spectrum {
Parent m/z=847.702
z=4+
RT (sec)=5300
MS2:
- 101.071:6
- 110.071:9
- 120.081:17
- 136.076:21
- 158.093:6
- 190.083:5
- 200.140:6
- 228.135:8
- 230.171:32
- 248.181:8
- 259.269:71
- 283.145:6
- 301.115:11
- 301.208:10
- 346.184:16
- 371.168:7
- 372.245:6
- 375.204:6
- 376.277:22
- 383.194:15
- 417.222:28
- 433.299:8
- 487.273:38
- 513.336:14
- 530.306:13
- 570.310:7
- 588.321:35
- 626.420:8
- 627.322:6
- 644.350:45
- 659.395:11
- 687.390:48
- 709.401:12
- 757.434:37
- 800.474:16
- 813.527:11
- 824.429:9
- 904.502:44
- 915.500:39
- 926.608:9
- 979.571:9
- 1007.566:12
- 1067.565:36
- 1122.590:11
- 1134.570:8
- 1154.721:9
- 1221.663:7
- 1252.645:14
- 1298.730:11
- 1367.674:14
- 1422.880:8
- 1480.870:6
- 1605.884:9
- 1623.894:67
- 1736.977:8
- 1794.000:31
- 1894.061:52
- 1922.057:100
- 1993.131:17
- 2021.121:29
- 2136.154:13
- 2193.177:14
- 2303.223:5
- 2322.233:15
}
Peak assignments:
ion	m/z
imm Q	101.071
imm F	120.081
imm Y	136.076
y1-NH3	158.093
QV-CO internal	200.140
QV internal	228.135
whole tag	230.171
N(deam)GQ internal	301.115
b1	301.208
y4	346.184
b2	372.245
FIN internal	375.204
y5	417.222
b3	487.273
y6	530.306
b4-H2O	570.310
b4	588.321
y7-NH3	627.322
y7	644.350
a5	659.395
b5	687.390
y8	757.434
b6	800.474
y9	904.502
b7	915.500
y10	1067.565
y12	1252.645
b11	1298.730
y13	1367.674
b14-H2O	1605.884
b14	1623.894
b15	1736.977
b16	1794.000
a17	1894.061
b17	1922.057
a18	1993.131
b18	2021.121
b19	2136.154
b20	2193.177
b21-H2O	2303.223
Hits:
1) (tmt)-AADTVIN(deam)GVARPIDIGQVN(deam)GQYFINIAGGGR [0.99]
Modified residues: a TMT 6/10/11-plex tag on the N-terminus, deamidation on N7 and deamidation on N19
Molecular formula: C146[13C]4H240N41[15N]O47
Matched intensity: 76%

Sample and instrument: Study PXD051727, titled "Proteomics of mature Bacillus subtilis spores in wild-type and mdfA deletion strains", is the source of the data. The sample material stems from Bacillus subtilis PY79. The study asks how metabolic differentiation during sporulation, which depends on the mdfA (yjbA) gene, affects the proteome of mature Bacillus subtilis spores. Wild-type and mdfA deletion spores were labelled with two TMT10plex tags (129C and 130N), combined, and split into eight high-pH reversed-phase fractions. The protease here was trypsin. The experiment used Orbitrap Fusion as its mass spectrometer.